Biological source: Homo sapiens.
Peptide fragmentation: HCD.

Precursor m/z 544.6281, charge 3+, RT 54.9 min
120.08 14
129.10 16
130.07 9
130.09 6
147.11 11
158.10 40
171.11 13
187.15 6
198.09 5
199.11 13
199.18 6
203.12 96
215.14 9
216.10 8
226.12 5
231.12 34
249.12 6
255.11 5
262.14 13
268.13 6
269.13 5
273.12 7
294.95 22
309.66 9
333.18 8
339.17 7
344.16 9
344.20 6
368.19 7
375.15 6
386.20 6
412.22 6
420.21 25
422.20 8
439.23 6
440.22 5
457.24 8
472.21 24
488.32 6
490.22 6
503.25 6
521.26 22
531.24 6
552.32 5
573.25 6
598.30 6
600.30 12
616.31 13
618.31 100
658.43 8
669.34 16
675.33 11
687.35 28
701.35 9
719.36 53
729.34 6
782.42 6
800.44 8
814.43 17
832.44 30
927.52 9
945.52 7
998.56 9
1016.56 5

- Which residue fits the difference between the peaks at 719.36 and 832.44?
  Gap: 113.08 | Match: leucine or isoleucine (L/I) | Residue mass: 113.08

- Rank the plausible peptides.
  MVLGSQALLTPTSADK
Match probability: 0.99

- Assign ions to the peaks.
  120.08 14 ?
129.10 16 y(1)-H2O
130.07 9 ?
130.09 6 y(1)-NH3
147.11 11 y(1)
158.10 40 ?
171.11 13 int LG
187.15 6 int LT-CO
198.09 5 int SQ-H2O
199.11 13 int TP
199.18 6 ?
203.12 96 a(2)
215.14 9 int LT
216.10 8 int SQ
226.12 5 ?
231.12 34 b(2)
249.12 6 ?
255.11 5 int GSQ-H2O
262.14 13 y(2)
268.13 6 ?
269.13 5 ?
273.12 7 int GSQ
294.95 22 ?
309.66 9 y(6) 2+
333.18 8 y(3)
339.17 7 ?
344.16 9 int GSQA
344.20 6 b(3)
368.19 7 ?
375.15 6 int TSAD
386.20 6 int LGSQ
412.22 6 ?
420.21 25 y(4)
422.20 8 ?
439.23 6 ?
440.22 5 ?
457.24 8 ?
472.21 24 int PTSAD
488.32 6 ?
490.22 6 ?
503.25 6 y(5)-H2O
521.26 22 y(5)
531.24 6 ?
552.32 5 ?
573.25 6 ?
598.30 6 b(6)-H2O
600.30 12 y(6)-H2O
616.31 13 b(6)
618.31 100 y(6)
658.43 8 ?
669.34 16 b(7)-H2O
675.33 11 ?
687.35 28 b(7)
701.35 9 y(7)-H2O
719.36 53 y(7)
729.34 6 ?
782.42 6 ?
800.44 8 b(8)
814.43 17 y(8)-H2O
832.44 30 y(8)
927.52 9 y(9)-H2O
945.52 7 y(9)
998.56 9 y(10)-H2O
1016.56 5 y(10)